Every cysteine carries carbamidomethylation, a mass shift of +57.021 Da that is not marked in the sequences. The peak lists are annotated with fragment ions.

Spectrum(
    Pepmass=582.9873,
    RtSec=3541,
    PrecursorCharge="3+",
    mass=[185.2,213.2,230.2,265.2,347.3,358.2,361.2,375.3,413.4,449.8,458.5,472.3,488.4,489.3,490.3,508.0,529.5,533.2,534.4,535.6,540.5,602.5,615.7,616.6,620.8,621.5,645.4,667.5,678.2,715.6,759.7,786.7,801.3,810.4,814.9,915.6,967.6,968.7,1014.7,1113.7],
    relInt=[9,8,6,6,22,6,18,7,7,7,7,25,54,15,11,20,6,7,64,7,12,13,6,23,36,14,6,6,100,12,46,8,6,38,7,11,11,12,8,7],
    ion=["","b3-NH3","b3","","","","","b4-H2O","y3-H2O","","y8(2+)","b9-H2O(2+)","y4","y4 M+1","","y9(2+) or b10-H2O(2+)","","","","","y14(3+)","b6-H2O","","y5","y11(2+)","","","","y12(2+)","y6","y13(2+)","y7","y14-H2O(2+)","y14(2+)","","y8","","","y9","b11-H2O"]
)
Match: GATYNIIVEAVKGQQR
Assignment confidence: very strong, 99%
Modified residues: none; Chemical formula: C76H127N23O24; Precursor mass error: -1.4 ppm; Cleavages seen: 10 of 15; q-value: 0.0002

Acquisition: organism=Ovis aries. Conditions of this sample: strain: Ile-de-France; material: granulosa cells from preovulatory follicles; fraction: gel band 1. Enzymatic digestion was performed using trypsin. Spectra from LTQ Orbitrap Velos. Fragment m/z values are accurate only to about 0.5.